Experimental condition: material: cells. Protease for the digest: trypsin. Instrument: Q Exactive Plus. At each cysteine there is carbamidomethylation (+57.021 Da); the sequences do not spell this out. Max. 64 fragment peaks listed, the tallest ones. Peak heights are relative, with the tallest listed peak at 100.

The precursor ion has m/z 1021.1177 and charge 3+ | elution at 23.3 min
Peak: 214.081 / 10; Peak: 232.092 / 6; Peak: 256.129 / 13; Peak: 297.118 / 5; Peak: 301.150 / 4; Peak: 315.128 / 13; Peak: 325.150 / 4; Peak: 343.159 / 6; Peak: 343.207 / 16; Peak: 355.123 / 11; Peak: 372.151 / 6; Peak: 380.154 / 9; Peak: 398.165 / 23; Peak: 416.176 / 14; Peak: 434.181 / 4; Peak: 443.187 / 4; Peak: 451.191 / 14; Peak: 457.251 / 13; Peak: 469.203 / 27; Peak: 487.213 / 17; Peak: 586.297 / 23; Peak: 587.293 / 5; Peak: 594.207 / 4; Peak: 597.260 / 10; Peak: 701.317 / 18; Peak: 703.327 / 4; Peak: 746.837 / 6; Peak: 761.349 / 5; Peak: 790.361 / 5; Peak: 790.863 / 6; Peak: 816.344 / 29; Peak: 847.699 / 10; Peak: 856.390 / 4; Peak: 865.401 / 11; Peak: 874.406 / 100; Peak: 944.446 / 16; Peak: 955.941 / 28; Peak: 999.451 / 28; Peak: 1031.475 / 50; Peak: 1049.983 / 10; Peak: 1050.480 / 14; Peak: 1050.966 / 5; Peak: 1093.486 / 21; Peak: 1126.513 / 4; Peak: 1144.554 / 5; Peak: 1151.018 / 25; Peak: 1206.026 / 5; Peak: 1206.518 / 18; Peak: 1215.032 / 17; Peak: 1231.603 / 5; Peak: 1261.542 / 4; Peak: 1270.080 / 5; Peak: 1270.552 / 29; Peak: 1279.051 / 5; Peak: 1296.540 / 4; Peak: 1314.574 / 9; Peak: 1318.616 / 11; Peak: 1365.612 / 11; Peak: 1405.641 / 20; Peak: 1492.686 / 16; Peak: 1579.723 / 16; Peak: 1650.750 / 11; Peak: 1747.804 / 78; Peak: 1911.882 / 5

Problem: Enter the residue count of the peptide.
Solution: It has 30 residues.

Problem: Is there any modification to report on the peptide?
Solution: Modifications to report: none.

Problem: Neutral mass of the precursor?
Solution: 3060.331 Da, found by subtracting 1.00728 from the m/z and multiplying the difference by 3.

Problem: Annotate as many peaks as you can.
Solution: y3 = 343.207 | y4 = 457.251 | y5 = 586.297 | y6 = 701.317 | y7 = 816.344 | y8 = 944.446 | y9 = 1031.475 | y10 = 1144.554 | y11 = 1231.603 | y12 = 1318.616 | y13 = 1405.641 | y13^2+ = 703.327 | y14 = 1492.686 | y14^2+ = 746.837 | y15 = 1579.723 | y15^2+ = 790.361 | y16 = 1650.750 | y17 = 1747.804 | y17^2+ = 874.406 | y18^2+ = 955.941 | y19^2+ = 999.451 | y20^2+ = 1049.983 | y21^2+ = 1093.486 | y22^2+ = 1151.018 | y23^2+ = 1215.032 | y24^2+ = 1279.051 | y25^2+ = 1314.574 | b3 = 232.092 | b5 = 434.181 | b8 = 761.349 | y17-18^2+ = 865.401 | y23-18^2+ = 1206.026 | y23-17^2+ = 1206.518 | y24-18^2+ = 1270.080 | y24-17^2+ = 1270.552 | b3-18 = 214.081 | b4-18 = 315.128 | b5-18 = 416.176 | b6-18 = 487.213 | b13-18 = 1296.540 | PAS internal = 256.129 | TAQ internal = 301.150 | PASS internal = 343.159 | QQD internal = 372.151 | AQQD internal = 443.187 | y15^2+ 13C = 790.863 | y20^2+ 13C = 1050.480

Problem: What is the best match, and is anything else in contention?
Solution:
1) SGSTTAQQDSTSYPASSSSSISKDDENPAR (confidence 99%)

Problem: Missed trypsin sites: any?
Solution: 1 skipped, after K23.

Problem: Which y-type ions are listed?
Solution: y3, y4, y5, y6, y7, y8, y9, y10, y11, y12, y13, y14, y15, y16, y17, y18, y19, y20, y21, y22, y23, y24 and y25.

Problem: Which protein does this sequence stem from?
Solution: Transmembrane protein (PTTT1_LOCUS52346, A0A8J9TG07), residues 57 to 86.

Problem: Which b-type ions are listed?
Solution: b3, b5 and b8.